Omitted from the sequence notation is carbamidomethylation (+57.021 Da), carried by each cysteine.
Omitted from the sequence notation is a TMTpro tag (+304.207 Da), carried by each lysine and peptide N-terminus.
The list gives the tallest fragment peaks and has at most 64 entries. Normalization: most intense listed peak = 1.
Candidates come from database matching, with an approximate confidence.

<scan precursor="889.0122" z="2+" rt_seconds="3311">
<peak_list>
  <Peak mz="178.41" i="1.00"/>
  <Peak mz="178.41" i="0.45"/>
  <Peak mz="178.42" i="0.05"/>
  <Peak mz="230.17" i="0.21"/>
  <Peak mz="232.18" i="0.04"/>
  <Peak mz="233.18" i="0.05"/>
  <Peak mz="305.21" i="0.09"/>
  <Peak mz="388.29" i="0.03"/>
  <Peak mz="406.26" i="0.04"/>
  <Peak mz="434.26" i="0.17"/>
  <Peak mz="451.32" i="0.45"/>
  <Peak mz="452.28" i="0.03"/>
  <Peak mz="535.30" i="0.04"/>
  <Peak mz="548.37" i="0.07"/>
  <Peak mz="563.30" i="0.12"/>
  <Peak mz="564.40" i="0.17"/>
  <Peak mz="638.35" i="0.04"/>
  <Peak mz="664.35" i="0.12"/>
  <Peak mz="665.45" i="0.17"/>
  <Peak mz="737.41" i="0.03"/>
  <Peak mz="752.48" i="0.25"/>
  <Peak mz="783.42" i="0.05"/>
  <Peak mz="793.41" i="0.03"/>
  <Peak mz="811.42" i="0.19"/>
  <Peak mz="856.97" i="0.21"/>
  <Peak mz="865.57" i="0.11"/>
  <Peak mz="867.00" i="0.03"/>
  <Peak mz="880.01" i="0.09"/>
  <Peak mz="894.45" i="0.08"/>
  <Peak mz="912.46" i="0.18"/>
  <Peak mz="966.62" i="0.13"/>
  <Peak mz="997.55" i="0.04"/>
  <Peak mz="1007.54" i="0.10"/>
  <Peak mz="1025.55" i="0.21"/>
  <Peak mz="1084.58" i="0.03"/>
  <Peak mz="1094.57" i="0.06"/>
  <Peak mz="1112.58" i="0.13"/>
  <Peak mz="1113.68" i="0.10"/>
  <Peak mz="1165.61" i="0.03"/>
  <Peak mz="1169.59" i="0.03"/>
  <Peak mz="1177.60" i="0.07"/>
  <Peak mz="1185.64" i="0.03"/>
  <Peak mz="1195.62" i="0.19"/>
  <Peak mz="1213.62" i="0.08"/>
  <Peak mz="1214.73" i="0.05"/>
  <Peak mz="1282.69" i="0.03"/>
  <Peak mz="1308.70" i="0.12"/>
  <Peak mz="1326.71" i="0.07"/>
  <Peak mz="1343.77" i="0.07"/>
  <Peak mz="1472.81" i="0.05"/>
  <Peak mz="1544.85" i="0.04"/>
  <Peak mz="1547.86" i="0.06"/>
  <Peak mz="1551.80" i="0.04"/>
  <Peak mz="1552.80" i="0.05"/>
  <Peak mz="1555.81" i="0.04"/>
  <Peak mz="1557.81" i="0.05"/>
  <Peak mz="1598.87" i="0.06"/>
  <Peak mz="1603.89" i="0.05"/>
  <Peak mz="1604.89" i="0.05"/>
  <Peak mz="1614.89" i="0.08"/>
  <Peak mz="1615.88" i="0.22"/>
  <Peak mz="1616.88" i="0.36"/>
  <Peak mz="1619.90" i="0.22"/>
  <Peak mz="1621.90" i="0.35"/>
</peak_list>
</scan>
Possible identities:
#1 EETFTLSTIK (99%)
Modified residues: only the fixed ones
Formula: C68[13C]14H135N13[15N]4O25
Matched intensity: 48%
Cleavages seen: 9 of 9
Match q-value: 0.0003
Protein match: Coatomer subunit gamma-1 (COPG1, Q9Y678)
Residues: 786-795
Order taken from the database: none
Matched peaks: y1 = 451.32; y2 = 564.40; y3 = 665.45; y4 = 752.48; y5 = 865.57; y6 = 966.62; y7 = 1113.68; y8 = 1214.73; y9 = 1343.77; b1 = 434.26; b2 = 563.30; b3 = 664.35; b4 = 811.42; b5 = 912.46; b6 = 1025.55; b7 = 1112.58; b8 = 1213.62; b9 = 1326.71; b4-H2O = 793.41; b5-H2O = 894.45; b6-H2O = 1007.54; b7-H2O = 1094.57; b8-H2O = 1195.62; b9-H2O = 1308.70; a1 = 406.26; a2 = 535.30; a4 = 783.42; a6 = 997.55; a7 = 1084.58; a8 = 1185.64; prec-H2O^2+ = 880.01; intact tag = 305.21

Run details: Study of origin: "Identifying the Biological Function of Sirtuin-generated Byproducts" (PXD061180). Derived from Homo sapiens. Proteins were cut into peptides with trypsin. Setup: Orbitrap Fusion Lumos, HCD.